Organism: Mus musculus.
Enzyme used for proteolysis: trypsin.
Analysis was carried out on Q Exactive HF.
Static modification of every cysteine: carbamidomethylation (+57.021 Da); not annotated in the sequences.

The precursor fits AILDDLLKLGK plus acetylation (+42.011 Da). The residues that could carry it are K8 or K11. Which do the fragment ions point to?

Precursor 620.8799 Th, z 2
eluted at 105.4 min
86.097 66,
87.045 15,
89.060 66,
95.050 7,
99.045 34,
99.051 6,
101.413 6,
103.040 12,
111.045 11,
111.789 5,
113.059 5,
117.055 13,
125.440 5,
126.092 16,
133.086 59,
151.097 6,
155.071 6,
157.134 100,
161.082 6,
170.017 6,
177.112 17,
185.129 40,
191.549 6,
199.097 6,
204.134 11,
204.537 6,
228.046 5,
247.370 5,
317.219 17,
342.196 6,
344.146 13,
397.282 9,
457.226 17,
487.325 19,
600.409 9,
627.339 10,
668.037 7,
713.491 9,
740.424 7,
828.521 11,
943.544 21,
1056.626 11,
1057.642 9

The site turns out to be K8: AILDDLLK[+42.0106]LGK. The observation of y2 at 204.134 and y3 at 317.219 is consistent with K8 and inconsistent with K11.

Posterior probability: 0.99
Fragment matches: 204.134 y2, 317.219 y3, 487.325 y4, 600.409 y5, 713.491 y6, 828.521 y7, 943.544 y8, 1056.626 y9, 185.129 b2, 157.134 a2, 344.146 internal LDD, 397.282 internal LLK[+42.0106], 86.097 immonium L/I, 126.092 immonium K(ac)-NH3